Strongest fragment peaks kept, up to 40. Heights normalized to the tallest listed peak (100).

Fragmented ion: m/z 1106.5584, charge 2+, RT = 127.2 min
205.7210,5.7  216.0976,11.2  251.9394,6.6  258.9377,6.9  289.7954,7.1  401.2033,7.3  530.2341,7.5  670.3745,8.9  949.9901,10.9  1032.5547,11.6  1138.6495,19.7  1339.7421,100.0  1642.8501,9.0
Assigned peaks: y9 at 1032.5547 | y12 +PPI at 1339.7421 | y12++ at 670.3745 | b2 +SQ at 216.0976 | b4 +QW at 530.2341
Putative peptide: SQQWDDIPPIFGVQQQVAR - 60%

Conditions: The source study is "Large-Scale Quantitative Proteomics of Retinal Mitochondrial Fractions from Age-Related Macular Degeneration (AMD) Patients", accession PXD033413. The sample derives from Homo sapiens. Experimental condition: material: retinal pigment epithelium, organelle-enriched fraction; clinical group: early AMD (Minnesota Grading System stage 2). The proteins underwent trypsin digestion. Source instrument: Orbitrap Fusion Lumos.